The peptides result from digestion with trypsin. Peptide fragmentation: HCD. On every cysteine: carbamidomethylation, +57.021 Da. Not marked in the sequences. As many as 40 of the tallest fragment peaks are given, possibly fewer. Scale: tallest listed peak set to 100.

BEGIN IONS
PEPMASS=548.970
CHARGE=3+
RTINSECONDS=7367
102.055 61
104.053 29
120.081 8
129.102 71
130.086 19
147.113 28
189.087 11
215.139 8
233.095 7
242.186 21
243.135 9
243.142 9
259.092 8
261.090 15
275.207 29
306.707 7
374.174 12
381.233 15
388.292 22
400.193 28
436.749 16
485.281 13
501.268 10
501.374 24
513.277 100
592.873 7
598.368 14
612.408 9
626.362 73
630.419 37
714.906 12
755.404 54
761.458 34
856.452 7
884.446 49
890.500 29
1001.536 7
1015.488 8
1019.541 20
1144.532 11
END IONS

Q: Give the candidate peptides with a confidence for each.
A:
- NRELLEEMEILKK (99%)

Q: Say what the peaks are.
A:
imm(E) 102.055
imm(M) 104.053
y(1)-H2O 129.102
y(1)-NH3 130.086
y(1) 147.113
internal-EL-CO 215.139
internal-EM-CO 233.095
internal-LK 242.186
internal-EL 243.135
internal-EE 259.092
internal-EM 261.090
y(2) 275.207
y(5)-H2O^2+ 306.707
internal-MEI 374.174
y(6)^2+ 381.233
y(3) 388.292
b(3) 400.193
y(7)-H2O^2+ 436.749
a(4) 485.281
y(8)-H2O^2+ 501.268
y(4) 501.374
b(4) 513.277
a(5) 598.368
y(5)-H2O 612.408
b(5) 626.362
y(5) 630.419
b(6) 755.404
y(6) 761.458
a(7) 856.452
b(7) 884.446
y(7) 890.500
y(8)-H2O 1001.536
b(8) 1015.488
y(8) 1019.541
b(9) 1144.532